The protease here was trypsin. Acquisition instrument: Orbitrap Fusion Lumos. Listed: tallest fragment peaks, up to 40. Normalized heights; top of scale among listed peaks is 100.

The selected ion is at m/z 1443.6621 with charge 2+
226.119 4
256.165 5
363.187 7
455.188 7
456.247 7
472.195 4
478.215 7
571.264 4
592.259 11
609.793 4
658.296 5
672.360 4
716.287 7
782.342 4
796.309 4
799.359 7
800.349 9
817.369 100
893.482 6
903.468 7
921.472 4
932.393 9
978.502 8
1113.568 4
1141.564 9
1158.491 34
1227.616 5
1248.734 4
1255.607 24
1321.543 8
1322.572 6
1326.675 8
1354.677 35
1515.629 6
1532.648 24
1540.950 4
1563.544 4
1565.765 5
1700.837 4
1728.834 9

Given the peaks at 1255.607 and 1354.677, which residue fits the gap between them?
The step is 99.070; valine (V) has residue mass 99.068 and matches it.

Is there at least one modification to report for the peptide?
No modifications to list.

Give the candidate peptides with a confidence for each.
AAIAELQSHGYNVPNYPEDPQNDSEK (0.99)

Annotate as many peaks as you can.
363.187: y3
478.215: y4
592.259: y5
817.369: y7
932.393: y8
1158.491: y10
1321.543: y11
1532.648: y13
256.165: b3
456.247: b5
921.472: b9
978.502: b10
1141.564: b11
1255.607: b12
1354.677: b13
1565.765: b15
1728.834: b16
799.359: y7-H2O
800.349: y7-NH3
1515.629: y13-NH3
903.468: b9-H2O
893.482: a9
1113.568: a11
1227.616: a12
1326.675: a13
1700.837: a16
226.119: int(PQ)
455.188: int(DPQN)
472.195: int(HGYN)
716.287: int(PNYPED)

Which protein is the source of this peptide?
Isocitrate dehydrogenase [NADP] (Fjoh_2181, A5FHV4), residues 96 to 121.